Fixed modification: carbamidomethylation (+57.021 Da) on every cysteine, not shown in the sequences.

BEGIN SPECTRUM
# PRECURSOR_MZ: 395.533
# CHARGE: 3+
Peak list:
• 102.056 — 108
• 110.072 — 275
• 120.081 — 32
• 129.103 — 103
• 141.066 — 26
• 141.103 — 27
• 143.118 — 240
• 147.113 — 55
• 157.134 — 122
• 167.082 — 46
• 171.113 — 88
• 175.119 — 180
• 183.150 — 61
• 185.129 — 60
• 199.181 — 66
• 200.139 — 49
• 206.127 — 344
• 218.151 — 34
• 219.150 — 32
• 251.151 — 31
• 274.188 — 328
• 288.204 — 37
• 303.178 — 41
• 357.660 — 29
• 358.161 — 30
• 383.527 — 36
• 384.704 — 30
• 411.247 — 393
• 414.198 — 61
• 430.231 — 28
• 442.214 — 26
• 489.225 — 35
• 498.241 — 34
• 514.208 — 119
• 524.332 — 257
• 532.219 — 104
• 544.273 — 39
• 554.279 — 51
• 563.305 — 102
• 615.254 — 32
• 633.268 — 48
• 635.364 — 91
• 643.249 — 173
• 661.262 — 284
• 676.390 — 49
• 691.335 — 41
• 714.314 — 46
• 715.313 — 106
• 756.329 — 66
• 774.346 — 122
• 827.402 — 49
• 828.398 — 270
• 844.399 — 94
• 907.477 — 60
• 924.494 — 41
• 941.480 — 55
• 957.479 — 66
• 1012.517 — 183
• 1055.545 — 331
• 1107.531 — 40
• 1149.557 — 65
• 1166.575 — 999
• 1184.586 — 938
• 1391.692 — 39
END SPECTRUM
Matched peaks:
- y1, 175.12
- y2, 274.19
- y3, 411.25
- y3^2, 206.13
- y4, 524.33
- y6^2, 384.70
- y7, 924.49
- y8, 1055.55
- b4, 532.22
- b5, 661.26
- b6, 774.35
- y5-H2O, 635.36
- y7-NH3, 907.48
- b4-H2O, 514.21
- b5-H2O, 643.25
- b6-H2O, 756.33
- a1, 102.06
- a5, 633.27
- precursor, 1184.59
- internal LH, 251.15
- internal DEL, 358.16
- immonium H, 110.07
Match: EMRDELHVR
Reliability: secure, 99%
Alternative assignments: none in contention
Mods: none; Bond coverage: 8 of 8; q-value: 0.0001; Protein match: E3 UFM1-protein ligase 1 (UFL1, O94874); Position in protein: 65-73; Protein's organism: Homo sapiens; Measured neutral mass: 1183.577 Da; Stretches of unproven order: none

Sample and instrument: Source species: Homo sapiens. Sample conditions: strain: HCT116; material: cells; treatment: DSP crosslinking; extract: immunoprecipitation, on-bead tryptic digest. The peptides result from digestion with trypsin. Instrument | Q Exactive Plus. Fragment m/z values are singly charged equivalents where a charge could be assigned, and as recorded otherwise.